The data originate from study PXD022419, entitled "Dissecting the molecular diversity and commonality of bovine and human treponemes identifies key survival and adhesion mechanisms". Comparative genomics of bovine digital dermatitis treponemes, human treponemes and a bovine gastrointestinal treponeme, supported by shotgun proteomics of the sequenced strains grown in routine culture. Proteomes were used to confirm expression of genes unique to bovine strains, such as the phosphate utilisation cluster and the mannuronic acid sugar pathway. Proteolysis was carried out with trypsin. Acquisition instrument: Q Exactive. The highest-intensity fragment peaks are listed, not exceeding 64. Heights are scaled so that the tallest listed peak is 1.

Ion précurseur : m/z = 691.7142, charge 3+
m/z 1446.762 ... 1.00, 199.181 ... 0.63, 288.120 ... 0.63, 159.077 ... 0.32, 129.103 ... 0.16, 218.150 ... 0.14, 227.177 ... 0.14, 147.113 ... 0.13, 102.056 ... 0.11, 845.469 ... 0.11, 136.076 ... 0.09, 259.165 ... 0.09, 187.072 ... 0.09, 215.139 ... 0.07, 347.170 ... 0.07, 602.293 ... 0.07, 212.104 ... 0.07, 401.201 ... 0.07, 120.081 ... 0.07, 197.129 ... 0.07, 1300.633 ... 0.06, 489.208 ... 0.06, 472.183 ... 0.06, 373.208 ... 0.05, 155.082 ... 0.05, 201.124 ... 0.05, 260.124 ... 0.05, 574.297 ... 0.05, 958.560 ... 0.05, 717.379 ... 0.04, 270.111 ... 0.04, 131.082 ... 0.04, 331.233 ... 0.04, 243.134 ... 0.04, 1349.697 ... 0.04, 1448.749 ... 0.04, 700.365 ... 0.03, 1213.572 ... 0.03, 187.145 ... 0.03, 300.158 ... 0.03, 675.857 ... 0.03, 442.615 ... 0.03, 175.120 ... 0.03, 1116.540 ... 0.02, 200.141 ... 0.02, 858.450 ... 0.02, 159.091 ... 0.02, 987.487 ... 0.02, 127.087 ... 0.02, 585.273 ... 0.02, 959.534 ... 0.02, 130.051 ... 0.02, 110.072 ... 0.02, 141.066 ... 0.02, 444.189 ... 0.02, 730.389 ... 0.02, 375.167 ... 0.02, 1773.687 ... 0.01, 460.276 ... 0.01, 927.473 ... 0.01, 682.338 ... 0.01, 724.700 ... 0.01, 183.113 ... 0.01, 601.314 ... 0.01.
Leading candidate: IITGEIPGGYNLKQEELAK (near certain, 99%)
PTMs: none
Monoisotopic mass: 2072.1154 Da
Share of listed intensity explained: 83%
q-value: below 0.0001
Measured neutral mass: 2072.121 Da
Order not shown by the fragments: T3-I6, G8-N11, Q14-E15
Ions assigned: 1446.762 -> y13; 199.181 -> a2; 288.120 -> int TGE; 159.077 -> int TG; 129.103 -> y1-H2O; 218.150 -> y2; 227.177 -> b2; 147.113 -> y1; 102.056 -> immonium E; 845.469 -> y7; 136.076 -> immonium Y; 187.072 -> int GE; 215.139 -> int IT; 602.293 -> int PGGYNL; 212.104 -> int PGG; 401.201 -> int ITGE; 197.129 -> int IT-H2O; 489.208 -> int PGGYN; 155.082 -> int PG; 201.124 -> y2-NH3; 958.560 -> y8; 717.379 -> y6; 270.111 -> int TGE-H2O; 131.082 -> int TG-CO; 331.233 -> y3; 243.134 -> int EI; 1349.697 -> y12; 700.365 -> y6-NH3; 187.145 -> int IT-CO; 300.158 -> int GEI; 200.141 -> y2-H2O; 127.087 -> int PG-CO; 141.066 -> int TG-H2O; 375.167 -> int PGGY; 460.276 -> y4